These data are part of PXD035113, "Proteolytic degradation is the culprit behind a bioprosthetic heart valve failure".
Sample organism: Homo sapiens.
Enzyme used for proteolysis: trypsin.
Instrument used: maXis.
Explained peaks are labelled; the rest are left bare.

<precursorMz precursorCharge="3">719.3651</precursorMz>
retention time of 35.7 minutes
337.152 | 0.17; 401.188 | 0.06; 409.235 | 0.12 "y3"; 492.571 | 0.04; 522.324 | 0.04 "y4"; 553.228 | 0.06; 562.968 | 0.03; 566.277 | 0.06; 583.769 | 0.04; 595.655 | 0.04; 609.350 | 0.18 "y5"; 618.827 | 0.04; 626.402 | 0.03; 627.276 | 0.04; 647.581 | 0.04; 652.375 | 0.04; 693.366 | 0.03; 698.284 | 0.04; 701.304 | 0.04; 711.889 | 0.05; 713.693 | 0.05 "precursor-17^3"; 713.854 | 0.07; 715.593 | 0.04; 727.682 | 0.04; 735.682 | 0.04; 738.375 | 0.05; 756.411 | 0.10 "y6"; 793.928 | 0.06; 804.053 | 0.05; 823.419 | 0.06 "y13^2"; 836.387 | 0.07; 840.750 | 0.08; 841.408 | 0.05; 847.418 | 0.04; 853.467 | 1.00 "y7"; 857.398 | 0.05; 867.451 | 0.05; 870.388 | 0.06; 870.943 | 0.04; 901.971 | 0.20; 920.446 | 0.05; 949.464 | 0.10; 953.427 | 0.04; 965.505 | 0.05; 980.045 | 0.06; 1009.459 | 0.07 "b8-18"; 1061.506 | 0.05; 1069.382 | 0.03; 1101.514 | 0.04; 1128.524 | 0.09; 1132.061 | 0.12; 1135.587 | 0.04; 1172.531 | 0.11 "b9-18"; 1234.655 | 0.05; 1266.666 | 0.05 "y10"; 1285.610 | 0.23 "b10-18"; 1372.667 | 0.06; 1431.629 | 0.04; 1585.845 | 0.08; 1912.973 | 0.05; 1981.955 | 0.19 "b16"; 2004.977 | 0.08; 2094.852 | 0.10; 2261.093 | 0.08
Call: REPQDTYHYLPFSLPHR (fairly confident, 90%)
Mods: none
Formula: C99H142N28O27
Intensity explained: 42%
Backbone bonds with an ion: 8 of 16
Species: Homo sapiens
Neutral mass: 2155.073 Da
Peptide ends: one end was not made by the enzyme
Residues whose order the peaks leave open: R1-Q4, D5-Y7, H8-L10, P15-H16